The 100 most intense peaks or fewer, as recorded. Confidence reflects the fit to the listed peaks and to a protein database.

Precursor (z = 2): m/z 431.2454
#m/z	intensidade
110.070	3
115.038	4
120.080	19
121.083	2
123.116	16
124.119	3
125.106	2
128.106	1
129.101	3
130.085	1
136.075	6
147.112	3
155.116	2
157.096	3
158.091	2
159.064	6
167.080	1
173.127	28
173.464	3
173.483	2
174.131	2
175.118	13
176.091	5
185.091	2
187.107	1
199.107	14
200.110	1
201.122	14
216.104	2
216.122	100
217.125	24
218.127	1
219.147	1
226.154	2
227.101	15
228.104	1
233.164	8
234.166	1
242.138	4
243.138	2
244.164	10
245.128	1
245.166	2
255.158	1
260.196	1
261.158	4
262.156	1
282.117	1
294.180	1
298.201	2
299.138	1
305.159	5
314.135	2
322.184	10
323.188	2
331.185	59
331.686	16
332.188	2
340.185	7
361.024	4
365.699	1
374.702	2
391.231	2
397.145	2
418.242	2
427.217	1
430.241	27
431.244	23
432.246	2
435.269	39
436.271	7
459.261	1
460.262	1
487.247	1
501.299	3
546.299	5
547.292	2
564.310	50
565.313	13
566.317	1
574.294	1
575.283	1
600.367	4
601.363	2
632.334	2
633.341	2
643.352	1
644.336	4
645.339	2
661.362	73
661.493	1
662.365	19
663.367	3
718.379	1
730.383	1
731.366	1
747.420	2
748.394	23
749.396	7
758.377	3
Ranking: {"ISPELFR": "confident"}
PTMs: none | Chemical formula: C40H64N10O11 | Theoretical neutral mass: 860.4756 Da | Share of listed intensity explained: 65% | Taxon: Labeo rohita | Residues whose order the peaks leave open: none
Peak annotations:
y1 +R 175.12
y2 +F 322.18
y3 +L 435.27
y4 +E 564.31
y5 +P 661.36
y5++ 331.19
y6 +S 748.39
y6++ 374.70
b2 +IS 201.12
b4 +PE 427.22
y1-NH3 158.09
y2-NH3 305.16
y3-NH3 418.24
y4-H2O 546.30
y5-H2O 643.35
y5-NH3 644.34
y6-H2O 730.38
y6-NH3 731.37
y6-H2O++ 365.70
a2 173.13
precursor++ 431.24
int(SP-CO) 157.10
int(SP-H2O) 167.08
int(SP) 185.09
int(PE-CO) 199.11
int(PE) 227.10
int(LF-CO) 233.16
int(LF) 261.16
int(SPE) 314.14
int(PEL) 340.19
imm F 120.08
imm F M+1 121.08
a2 M+1 174.13
int(PE-CO) M+1 200.11
int(PE) M+1 228.10
int(LF-CO) M+1 234.17
y2 M+1 323.19
y5++ M+1 331.69
y5++ M+2 332.19
y3 M+1 436.27
y4 M+1 565.31
y4 M+2 566.32
y5-NH3 M+1 645.34
y5 M+1 662.37
y5 M+2 663.37
y6 M+1 749.40

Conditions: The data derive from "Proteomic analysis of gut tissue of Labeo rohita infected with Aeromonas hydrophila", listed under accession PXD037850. The biological material was derived from Labeo rohita. Sample details: material: intestine tissue; treatment: vehicle (PBS injection); time: 48 hours post infection. Proteolytic enzyme: trypsin. Instrument: Orbitrap Fusion; fragmentation: HCD.